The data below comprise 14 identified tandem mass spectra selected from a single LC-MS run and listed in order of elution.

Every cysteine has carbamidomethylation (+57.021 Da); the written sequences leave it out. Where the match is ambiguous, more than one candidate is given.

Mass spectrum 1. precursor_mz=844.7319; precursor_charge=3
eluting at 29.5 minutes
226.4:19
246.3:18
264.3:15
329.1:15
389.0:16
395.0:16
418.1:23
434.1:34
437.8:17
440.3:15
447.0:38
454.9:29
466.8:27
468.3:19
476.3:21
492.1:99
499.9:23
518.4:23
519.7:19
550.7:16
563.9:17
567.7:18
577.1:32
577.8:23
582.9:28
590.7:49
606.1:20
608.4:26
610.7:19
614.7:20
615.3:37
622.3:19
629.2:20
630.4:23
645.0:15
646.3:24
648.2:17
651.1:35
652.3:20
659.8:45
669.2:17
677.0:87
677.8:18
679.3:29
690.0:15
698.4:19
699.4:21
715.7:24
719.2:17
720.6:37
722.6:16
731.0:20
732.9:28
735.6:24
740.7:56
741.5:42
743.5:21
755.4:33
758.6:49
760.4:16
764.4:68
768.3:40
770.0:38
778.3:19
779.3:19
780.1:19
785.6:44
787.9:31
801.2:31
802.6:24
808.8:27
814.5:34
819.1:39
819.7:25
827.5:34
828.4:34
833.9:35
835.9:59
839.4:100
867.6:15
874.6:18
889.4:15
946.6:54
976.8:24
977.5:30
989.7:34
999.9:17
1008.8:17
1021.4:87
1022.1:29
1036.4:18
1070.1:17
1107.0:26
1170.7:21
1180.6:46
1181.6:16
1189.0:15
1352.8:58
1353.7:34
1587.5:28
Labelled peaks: 867.6 (y7); 563.9 (y10^2 +GSD); 1352.8 (y12 +PE); 677.0 (y12^2); 1021.4 (y19^2); 946.6 (b9); 1180.6 (b11 +PH); 590.7 (b11^2); 833.9 (b16^2); 743.5 (b7-H2O); 814.5 (b8-H2O); 630.4 (b12-H2O^2); 1170.7 (b22-H2O^2); 492.1 (y8^2 or b4); 1181.6 (b11 iso1); 1353.7 (y12 iso1)
Hits:
1. YRGDPATANPHPEGSDAHAVWQR (prob. 0.90)
Source protein: Uncharacterized protein (BK022_22425, A0A1S1P1I1) | Taxon: Methylorubrum extorquens

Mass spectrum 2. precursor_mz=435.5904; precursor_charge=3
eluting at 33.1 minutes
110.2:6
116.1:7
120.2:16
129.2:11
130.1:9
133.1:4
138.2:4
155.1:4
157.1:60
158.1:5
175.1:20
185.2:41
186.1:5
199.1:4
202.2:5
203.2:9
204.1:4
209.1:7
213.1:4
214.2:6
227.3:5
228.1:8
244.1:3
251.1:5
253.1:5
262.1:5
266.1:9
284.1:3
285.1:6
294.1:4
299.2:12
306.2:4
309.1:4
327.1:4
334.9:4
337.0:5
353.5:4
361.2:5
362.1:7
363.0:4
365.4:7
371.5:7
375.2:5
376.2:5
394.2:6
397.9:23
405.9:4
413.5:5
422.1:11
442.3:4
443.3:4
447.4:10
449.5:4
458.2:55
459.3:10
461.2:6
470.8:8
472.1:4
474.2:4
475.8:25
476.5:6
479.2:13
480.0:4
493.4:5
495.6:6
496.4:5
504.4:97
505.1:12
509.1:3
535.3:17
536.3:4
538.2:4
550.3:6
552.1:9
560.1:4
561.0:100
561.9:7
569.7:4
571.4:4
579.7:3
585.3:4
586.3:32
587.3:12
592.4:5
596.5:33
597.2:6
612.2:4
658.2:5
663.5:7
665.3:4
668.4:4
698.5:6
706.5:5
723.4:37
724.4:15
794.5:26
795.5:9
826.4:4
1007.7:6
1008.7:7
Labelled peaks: 175.1 (y1 +R); 361.2 (y2 +W); 458.2 (y3 +P); 586.3 (y4 +K); 723.4 (y5 +H); 794.5 (y6 +A); 397.9 (y6^2); 447.4 (y7^2 +V); 475.8 (y8^2 +G); 504.4 (y9^2 +G); 561.0 (y10^2 +L); 596.5 (y11^2 +A); 185.2 (b2 +LA); 394.2 (b5-H2O); 157.1 (a2 or y1-H2O); 459.3 (y3 iso1); 587.3 (y4 iso1); 724.4 (y5 iso1); 795.5 (y6 iso1)
Hits:
1. LALGGVAHKPWR (prob. 0.99)

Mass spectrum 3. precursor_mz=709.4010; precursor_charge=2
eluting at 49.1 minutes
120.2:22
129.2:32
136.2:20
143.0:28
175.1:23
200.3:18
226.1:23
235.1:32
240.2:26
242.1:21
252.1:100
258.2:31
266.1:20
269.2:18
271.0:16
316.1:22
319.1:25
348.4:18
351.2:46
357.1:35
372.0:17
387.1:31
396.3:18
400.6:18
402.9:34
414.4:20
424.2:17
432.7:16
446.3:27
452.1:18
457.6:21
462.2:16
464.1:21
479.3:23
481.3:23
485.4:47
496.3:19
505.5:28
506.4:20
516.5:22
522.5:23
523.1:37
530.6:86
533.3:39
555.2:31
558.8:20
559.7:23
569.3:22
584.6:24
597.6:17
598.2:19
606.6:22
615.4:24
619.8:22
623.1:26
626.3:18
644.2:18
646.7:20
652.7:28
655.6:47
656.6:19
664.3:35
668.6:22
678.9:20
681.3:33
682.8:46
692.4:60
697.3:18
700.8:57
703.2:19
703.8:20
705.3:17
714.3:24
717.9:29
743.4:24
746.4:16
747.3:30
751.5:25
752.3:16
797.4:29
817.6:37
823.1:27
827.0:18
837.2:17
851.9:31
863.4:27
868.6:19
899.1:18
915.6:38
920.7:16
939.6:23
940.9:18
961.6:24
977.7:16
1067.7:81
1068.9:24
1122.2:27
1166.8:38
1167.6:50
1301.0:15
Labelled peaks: 175.1 (y1 +R); 555.2 (y5); 668.6 (y6 +L); 797.4 (y7 +E); 868.6 (y8 +A); 939.6 (y9 +A); 1067.7 (y10 +Q); 1166.8 (y11 +V); 252.1 (b2 +NH); 351.2 (b3 +V); 479.3 (b4 +Q); 863.4 (b8); 235.1 (b2-NH3); 462.2 (b4-NH3); 533.3 (b5-NH3); 700.8 (precursor-H2O^2); 1068.9 (y10 iso1)
Hits:
1. NHVQAAELPGLLR (prob. 0.99)
Source protein: Transcriptional regulator, MucR family (Mchl_0082, B7L1E4) | Taxon: Methylorubrum extorquens

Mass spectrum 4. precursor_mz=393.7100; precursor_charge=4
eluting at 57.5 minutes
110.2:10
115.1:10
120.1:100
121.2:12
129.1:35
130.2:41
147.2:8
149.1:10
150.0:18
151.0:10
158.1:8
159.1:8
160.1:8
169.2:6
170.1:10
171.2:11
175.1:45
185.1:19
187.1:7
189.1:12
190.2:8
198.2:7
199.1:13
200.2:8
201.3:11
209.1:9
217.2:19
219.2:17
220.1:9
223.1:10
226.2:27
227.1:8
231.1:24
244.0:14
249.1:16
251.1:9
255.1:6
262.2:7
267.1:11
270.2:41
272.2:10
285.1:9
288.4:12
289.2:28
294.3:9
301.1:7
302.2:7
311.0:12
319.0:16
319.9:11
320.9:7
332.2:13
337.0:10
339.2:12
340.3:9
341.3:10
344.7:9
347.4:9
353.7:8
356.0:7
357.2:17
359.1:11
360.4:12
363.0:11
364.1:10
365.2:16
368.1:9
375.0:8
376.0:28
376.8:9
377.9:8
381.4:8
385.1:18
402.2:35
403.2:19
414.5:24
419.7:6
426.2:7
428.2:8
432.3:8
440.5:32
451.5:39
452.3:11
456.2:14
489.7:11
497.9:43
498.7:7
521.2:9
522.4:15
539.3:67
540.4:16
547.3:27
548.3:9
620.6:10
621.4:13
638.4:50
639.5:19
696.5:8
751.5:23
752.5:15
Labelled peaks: 289.2 (y2 +NR); 539.3 (y4 +HI); 270.2 (y4^2); 638.4 (y5 +V); 751.5 (y6 +L); 440.5 (y7^2 +K); 497.9 (y8^2 +D); 547.3 (y9^2 +V); 158.1 (y1-NH3); 185.1 (b2-H2O); 175.1 (y1 or a2); 402.2 (y3 or b7-H2O^2); 120.1 (imm(F)); 540.4 (y4 iso1); 639.5 (y5 iso1)
Hits:
1. DSEFVDKLVHINR (prob. 0.99)
Source protein: Small ribosomal subunit protein uS5 (rpsE, A9W4S3) | Taxon: Methylorubrum extorquens

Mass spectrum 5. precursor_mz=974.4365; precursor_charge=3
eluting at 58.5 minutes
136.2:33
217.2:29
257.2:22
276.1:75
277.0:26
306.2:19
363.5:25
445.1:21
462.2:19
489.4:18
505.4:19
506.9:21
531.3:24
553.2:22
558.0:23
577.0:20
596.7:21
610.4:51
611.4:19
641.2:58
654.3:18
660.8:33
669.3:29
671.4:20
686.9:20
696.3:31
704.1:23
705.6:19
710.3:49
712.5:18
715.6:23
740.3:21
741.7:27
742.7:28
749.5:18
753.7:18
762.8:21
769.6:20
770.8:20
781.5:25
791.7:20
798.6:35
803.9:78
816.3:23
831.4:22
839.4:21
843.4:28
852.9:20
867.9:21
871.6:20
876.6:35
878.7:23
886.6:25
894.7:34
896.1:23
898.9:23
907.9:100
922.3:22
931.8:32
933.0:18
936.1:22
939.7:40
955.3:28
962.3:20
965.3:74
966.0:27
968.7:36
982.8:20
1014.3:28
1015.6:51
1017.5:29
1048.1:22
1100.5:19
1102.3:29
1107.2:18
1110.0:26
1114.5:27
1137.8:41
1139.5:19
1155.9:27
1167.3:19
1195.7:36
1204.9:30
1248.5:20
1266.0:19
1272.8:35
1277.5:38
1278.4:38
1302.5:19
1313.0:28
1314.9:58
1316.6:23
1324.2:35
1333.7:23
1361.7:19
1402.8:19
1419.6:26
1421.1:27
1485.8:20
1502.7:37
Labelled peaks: 276.1 (y2 +TR); 641.2 (y5 +YSD); 1114.5 (y9); 558.0 (y9^2); 1316.6 (y11 +SD); 1502.7 (y12 +W); 1014.3 (y16^2); 1248.5 (y20^2); 1277.5 (y21^2 +G); 1313.0 (y22^2 +A); 907.9 (y23^3 +P); 931.8 (y24^3 +A); 610.4 (b7); 660.8 (b12^2); 1419.6 (b13 +V); 710.3 (b13^2); 955.3 (b17^2); 1266.0 (b22^2); 1139.5 (b11-H2O); 968.7 (precursor-H2O^3); 136.2 (imm(Y)); 611.4 (b7 iso1)
Hits:
1. EAPAGSPERDFYVWSDTDEKYSDTR (prob. 0.99)
Source protein: Maltokinase (treS, A0A1S1P8L9) | Taxon: Methylorubrum extorquens

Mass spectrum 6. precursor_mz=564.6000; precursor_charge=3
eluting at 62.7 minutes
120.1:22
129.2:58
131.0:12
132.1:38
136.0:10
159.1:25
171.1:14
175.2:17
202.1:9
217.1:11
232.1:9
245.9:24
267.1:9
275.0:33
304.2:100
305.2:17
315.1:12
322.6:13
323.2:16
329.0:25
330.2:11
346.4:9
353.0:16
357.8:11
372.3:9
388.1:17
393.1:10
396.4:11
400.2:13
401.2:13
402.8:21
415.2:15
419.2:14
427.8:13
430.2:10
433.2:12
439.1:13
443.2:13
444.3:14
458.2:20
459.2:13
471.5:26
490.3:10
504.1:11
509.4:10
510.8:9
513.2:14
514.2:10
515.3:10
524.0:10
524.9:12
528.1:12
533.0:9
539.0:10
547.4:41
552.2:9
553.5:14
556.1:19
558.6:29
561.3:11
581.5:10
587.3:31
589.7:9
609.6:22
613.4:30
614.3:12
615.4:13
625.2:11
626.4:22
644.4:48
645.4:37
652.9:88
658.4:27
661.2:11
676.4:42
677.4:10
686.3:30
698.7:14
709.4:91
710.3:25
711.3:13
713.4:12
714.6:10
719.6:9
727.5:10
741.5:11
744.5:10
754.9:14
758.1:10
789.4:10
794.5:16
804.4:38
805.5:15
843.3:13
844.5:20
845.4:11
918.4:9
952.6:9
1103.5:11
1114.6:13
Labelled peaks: 175.2 (y1 +R); 304.2 (y2 +E); 419.2 (y3 +D); 490.3 (y4 +A); 561.3 (y5 +A); 676.4 (y6 +D); 804.4 (y7 +K); 402.8 (y7^2); 1103.5 (y9 +WL); 609.6 (y10^2 +N); 652.9 (y11^2 +S); 709.4 (y12^2 +L); 789.4 (y13^2 +C); 275.0 (b2 +NC); 388.1 (b3 +L); 458.2 (b4-NH3); 159.1 (imm(W)); 677.4 (y6 iso1); 805.5 (y7 iso1)
Hits:
1. NCLSNWLKDAADER (prob. 0.99)

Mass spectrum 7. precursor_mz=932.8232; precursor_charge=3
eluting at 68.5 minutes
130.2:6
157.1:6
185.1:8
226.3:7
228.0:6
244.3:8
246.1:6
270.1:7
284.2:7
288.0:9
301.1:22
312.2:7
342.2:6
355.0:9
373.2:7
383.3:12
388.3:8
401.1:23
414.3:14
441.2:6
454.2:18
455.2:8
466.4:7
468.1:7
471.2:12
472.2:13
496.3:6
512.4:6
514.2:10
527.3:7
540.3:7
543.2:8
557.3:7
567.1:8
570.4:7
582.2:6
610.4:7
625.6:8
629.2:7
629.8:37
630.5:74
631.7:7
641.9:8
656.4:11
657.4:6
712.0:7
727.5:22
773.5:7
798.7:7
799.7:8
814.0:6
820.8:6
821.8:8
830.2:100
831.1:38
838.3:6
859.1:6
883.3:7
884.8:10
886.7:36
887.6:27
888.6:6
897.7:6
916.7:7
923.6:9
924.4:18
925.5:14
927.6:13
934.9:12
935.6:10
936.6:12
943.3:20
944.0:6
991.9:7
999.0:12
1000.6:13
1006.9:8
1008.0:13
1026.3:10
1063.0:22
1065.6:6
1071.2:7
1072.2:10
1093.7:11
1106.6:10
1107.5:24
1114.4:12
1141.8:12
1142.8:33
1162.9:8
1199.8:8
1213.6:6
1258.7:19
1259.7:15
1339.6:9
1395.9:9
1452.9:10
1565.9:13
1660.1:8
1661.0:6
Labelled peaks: 246.1 (y2 +AR); 388.3 (y4 +AA); 630.5 (y6 +LE); 727.5 (y7 +P); 798.7 (y8 +A); 935.6 (y9 +H); 1258.7 (y12 +PPE); 629.8 (y12^2); 830.2 (y16^2); 886.7 (y17^2 +L); 943.3 (y18^2 +L); 629.2 (y18^3); 1071.2 (y20^2 +QQ); 1106.6 (y21^2 +A); 799.7 (y23^3 +LA); 401.1 (b4); 514.2 (b5 +L); 656.4 (b7 +AA); 157.1 (y1-H2O); 312.2 (b3-H2O); 383.3 (b4-H2O); 496.3 (b5-H2O); 631.7 (y6 iso1); 657.4 (b7 iso1); 1259.7 (y12 iso1)
Hits:
1. LSEALAAQQLLPSSEPPEHAPLEAAAR (prob. 0.99)

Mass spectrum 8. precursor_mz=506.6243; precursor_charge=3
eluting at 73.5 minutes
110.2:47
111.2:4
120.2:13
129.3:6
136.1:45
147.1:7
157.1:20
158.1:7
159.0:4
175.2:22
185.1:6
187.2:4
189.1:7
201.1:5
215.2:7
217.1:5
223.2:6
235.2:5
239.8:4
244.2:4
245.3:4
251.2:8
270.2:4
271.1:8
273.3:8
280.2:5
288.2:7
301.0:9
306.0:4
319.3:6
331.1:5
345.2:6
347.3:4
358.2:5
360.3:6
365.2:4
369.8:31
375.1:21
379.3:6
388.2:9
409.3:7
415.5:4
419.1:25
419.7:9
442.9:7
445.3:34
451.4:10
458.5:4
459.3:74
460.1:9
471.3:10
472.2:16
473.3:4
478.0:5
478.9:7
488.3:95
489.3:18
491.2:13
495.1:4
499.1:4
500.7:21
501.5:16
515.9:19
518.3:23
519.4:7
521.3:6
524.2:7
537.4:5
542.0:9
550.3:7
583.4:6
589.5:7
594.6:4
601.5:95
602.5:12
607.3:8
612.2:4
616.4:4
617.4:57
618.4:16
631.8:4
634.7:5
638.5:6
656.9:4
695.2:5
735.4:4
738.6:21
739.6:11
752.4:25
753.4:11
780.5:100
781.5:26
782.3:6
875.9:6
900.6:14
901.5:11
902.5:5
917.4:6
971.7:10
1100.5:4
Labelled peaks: 175.2 (y1 +R); 288.2 (y2 +L); 488.3 (y4 +LS); 601.5 (y5 +L); 738.6 (y6 +H); 369.8 (y6^2); 451.4 (y7^2 +Y); 518.3 (b4); 617.4 (b5 +V); 780.5 (b6 +Y); 917.4 (b7 +H); 459.3 (b7^2); 515.9 (b8^2 +L); 157.1 (y1-H2O); 271.1 (y2-NH3); 471.3 (y4-NH3); 110.2 (imm(H)); 120.2 (imm(F)); 136.1 (imm(Y)); 489.3 (y4 iso1); 519.4 (b4 iso1); 602.5 (y5 iso1); 618.4 (b5 iso1); 739.6 (y6 iso1); 781.5 (b6 iso1)
Hits:
1. RFDVVYHLLSLR (prob. 0.99)
Source protein: NADH-quinone oxidoreductase subunit C (nuoC, A9W1N1) | Taxon: Methylorubrum extorquens

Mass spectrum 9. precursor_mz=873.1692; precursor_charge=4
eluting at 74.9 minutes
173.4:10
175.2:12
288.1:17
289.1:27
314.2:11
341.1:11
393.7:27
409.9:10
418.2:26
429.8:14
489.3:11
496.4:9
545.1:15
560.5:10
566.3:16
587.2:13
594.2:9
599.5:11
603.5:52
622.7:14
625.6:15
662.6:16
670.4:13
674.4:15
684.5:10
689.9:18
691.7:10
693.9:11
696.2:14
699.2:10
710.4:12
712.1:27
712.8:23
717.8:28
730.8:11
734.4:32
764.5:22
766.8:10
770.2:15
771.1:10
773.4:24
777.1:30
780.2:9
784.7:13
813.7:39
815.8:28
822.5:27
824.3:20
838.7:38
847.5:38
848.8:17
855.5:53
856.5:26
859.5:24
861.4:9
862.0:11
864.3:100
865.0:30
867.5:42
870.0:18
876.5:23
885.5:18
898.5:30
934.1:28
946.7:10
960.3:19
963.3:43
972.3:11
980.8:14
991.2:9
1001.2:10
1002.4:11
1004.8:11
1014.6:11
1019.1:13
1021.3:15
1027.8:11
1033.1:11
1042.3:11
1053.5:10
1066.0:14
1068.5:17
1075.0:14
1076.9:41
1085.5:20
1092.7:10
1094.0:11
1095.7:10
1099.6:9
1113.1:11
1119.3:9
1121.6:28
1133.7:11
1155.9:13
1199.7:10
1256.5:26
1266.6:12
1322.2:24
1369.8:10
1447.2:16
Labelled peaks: 175.2 (y1 +R); 289.1 (y3 +GG); 418.2 (y4 +E); 489.3 (y5 +A); 603.5 (y6 +N); 734.4 (y7 +M); 847.5 (y8 +L); 625.6 (y12^2); 813.7 (b15^2); 898.5 (b17^2 +AV); 1042.3 (b20^2 +EGT); 1322.2 (b26^2); 1099.6 (b10-NH3); 963.3 (b18^2 or b28^3); 1085.5 (b21^2 or y22-H2O^2)
Hits:
1. IEGFEGVRDLEGHSVAVEGTSASDSLLMNAEGGR (prob. 0.99)

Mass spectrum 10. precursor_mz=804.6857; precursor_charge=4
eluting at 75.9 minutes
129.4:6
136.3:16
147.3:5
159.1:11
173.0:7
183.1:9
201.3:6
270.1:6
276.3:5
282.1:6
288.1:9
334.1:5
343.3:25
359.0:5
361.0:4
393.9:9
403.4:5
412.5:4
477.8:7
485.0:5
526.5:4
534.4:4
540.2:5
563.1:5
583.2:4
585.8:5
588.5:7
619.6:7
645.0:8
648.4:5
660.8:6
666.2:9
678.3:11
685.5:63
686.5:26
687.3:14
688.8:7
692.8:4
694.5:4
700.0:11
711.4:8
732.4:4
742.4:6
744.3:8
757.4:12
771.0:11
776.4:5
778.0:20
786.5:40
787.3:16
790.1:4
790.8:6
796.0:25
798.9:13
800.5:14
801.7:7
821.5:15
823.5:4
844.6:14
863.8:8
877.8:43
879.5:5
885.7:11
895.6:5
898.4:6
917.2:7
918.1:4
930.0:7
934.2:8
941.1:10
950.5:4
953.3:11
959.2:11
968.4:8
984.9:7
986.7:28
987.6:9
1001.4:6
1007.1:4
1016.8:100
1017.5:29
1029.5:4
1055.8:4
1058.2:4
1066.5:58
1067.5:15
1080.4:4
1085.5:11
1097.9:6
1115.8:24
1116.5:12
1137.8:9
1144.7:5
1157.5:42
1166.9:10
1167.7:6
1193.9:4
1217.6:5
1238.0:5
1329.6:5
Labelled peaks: 159.1 (y3^2 +AAR); 588.5 (y6 +ASL); 685.5 (y7 +P); 343.3 (y7^2); 786.5 (y8 +T); 393.9 (y8^2); 885.7 (y9 +V); 986.7 (y10 +T); 694.5 (b8); 1217.6 (b13); 877.8 (b18^2); 959.2 (b19^2 +Y); 1016.8 (b20^2 +D); 1066.5 (b21^2 +V); 711.4 (b21^3); 1115.8 (b22^2 +V); 778.0 (b23^3 +T); 1157.5 (b23-H2O^2); 1085.5 (y11 or b12-NH3); 800.5 (precursor-H2O^4); 136.3 (imm(Y)); 686.5 (y7 iso1); 787.3 (y8 iso1); 987.6 (y10 iso1)
Hits:
1. GAAGARPLYSSADRPGLIYDVVTVTPASLAAR (prob. 0.99)

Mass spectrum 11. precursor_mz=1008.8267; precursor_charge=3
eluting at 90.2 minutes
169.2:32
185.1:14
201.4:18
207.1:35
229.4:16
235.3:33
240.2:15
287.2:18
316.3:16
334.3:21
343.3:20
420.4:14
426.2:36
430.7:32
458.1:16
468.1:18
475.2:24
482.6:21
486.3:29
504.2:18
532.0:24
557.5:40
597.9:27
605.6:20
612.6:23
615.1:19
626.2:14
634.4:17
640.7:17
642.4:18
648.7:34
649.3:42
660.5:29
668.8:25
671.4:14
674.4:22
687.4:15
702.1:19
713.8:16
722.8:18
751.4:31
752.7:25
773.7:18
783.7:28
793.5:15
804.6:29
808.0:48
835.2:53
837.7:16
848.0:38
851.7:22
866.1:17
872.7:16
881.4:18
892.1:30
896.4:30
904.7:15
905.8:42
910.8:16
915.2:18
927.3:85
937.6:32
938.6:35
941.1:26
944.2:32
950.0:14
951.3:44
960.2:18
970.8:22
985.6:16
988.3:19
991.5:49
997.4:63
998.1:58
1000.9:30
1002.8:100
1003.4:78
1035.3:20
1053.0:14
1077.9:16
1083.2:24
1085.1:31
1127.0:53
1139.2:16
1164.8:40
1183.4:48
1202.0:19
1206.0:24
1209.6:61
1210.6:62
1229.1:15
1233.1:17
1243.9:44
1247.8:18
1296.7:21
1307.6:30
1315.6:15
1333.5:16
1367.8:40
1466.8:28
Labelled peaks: 1209.6 (y10); 605.6 (y10^2); 1296.7 (y11 +S); 1367.8 (y12 +A); 1466.8 (y13 +V); 927.3 (y17^2); 1127.0 (y21^2); 1183.4 (y22^2 +L); 1233.1 (y23^2 +V); 985.6 (y28^3); 235.3 (b2 +AY); 504.2 (b5 +GPD); 660.5 (b7 +GV); 773.7 (b8 +L); 872.7 (b9 +V); 1243.9 (b13); 486.3 (b5-H2O); 642.4 (b7-H2O); 207.1 (a2)
Hits:
1. AYGPDGVLVNSVAPAFVASPMTDAMMEKR (prob. 0.90)

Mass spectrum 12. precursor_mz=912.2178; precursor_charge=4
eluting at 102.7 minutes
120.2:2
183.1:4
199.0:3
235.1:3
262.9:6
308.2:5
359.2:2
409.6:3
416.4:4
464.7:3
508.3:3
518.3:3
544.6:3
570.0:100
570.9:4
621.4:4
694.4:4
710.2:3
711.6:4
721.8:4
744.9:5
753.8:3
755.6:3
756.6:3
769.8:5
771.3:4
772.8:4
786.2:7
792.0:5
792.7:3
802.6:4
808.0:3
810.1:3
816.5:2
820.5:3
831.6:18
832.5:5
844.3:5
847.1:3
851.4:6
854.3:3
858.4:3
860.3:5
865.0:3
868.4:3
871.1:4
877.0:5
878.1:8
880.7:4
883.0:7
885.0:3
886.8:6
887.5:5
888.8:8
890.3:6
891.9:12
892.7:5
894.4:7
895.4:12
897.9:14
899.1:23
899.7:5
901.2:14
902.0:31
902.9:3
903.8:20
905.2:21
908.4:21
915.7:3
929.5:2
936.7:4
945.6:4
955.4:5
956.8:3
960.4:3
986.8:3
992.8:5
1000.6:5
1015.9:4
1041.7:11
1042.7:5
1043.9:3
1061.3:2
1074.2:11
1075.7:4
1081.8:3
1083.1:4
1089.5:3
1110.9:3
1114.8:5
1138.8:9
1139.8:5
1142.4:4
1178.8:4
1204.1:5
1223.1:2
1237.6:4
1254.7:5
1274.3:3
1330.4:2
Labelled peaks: 508.3 (y4); 621.4 (y5 +L); 831.6 (y7 +PL); 1041.7 (y9 +PL); 1138.8 (y10 +P); 570.0 (y10^2); 905.2 (y15^2); 897.9 (y23^3); 955.4 (b7); 1074.2 (b17^2); 891.9 (y23-H2O^3); 120.2 (imm(F)); 832.5 (y7 iso1); 1042.7 (y9 iso1); 1139.8 (y10 iso1)
Hits:
1. VYFDWEDQKKQNPTGYFPYTPPLPLLYGLR (prob. 0.99)

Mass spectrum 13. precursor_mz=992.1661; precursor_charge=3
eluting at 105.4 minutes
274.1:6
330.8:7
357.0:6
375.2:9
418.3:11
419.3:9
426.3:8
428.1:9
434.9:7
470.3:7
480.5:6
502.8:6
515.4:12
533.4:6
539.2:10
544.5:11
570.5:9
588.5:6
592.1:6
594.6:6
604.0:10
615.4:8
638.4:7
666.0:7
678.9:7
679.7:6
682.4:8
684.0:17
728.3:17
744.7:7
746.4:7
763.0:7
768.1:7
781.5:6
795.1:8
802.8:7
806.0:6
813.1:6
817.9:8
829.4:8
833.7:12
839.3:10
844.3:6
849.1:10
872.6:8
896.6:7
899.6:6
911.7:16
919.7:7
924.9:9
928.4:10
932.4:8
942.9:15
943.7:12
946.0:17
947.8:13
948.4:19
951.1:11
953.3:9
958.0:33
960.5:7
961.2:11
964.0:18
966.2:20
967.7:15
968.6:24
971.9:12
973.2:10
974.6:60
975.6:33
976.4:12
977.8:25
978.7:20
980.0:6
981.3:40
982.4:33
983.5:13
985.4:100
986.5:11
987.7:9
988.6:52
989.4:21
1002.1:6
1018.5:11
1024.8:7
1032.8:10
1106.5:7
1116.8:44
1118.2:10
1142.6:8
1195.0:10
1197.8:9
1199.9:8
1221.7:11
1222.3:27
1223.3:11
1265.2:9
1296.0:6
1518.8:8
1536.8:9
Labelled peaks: 1536.8 (y14); 1116.8 (y21^2); 1221.7 (y23^2 +PL); 1265.2 (y24^2 +S); 274.1 (b3 +SDA); 375.2 (b4 +T); 533.4 (b6 +AS); 1518.8 (y14-H2O); 428.1 (b5-H2O); 746.4 (b16-H2O^2)
Hits:
1. SDATASPLPSPDDLAALKSEAGAWFSTLR (prob. 0.90)
Source protein: coproporphyrinogen oxidase (hemF, A0AAX3WGN5) | Taxon: Methylorubrum extorquens

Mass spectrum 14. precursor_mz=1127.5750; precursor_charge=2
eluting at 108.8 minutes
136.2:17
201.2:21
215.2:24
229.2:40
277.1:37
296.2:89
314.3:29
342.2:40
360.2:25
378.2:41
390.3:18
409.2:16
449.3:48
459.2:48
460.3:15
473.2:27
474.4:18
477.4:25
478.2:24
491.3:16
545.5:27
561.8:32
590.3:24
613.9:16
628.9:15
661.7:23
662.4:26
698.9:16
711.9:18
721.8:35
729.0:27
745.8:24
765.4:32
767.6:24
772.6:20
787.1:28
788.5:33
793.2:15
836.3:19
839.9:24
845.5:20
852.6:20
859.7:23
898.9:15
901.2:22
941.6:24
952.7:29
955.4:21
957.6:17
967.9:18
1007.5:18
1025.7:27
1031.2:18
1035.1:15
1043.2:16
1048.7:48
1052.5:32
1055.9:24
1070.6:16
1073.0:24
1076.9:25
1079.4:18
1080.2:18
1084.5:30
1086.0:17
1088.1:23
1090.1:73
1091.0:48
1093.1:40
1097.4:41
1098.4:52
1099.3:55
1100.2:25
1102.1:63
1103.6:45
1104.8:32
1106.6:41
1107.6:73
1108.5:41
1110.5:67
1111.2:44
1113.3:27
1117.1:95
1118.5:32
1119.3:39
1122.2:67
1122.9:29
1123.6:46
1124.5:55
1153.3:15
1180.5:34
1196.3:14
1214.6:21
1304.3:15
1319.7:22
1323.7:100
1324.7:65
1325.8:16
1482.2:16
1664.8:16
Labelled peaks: 955.4 (y8); 1097.4 (y10 +AA); 613.9 (y11^2 +E); 1323.7 (y12 +P); 662.4 (y12^2); 201.2 (b2 +VT); 314.3 (b3 +L); 296.2 (b3-H2O); 449.3 (a4); 459.2 (y4-H2O or b4-H2O); 477.4 (b4 or y4); 590.3 (y5 or b5); 1664.8 (y15 or b15); 1118.5 (precursor-H2O^2); 136.2 (imm(Y)); 1324.7 (y12 iso1)
Hits:
1. VTLYLPMIPEAAYAMLACAR (prob. 0.99)
Source protein: Acetyl-coenzyme A synthetase (acsA, A9W5V0) | Taxon: Methylorubrum extorquens

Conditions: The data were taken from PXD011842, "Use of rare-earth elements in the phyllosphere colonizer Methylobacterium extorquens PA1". Species: Methylorubrum extorquens PA1. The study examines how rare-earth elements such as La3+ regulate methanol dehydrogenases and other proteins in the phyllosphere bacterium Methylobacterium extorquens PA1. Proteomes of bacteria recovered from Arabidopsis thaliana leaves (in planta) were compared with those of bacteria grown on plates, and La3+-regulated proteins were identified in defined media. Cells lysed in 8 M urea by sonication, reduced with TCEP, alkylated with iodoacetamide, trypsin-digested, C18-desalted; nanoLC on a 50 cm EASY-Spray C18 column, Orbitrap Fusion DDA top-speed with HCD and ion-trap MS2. Recorded for this sample: strain: PA1; material: bacterial cells; setting: in planta (Arabidopsis thaliana phyllosphere). Cleaved with trypsin. Data were collected with HCD fragmentation on Orbitrap Fusion. The fragment scans are low resolution (about ±0.5 m/z).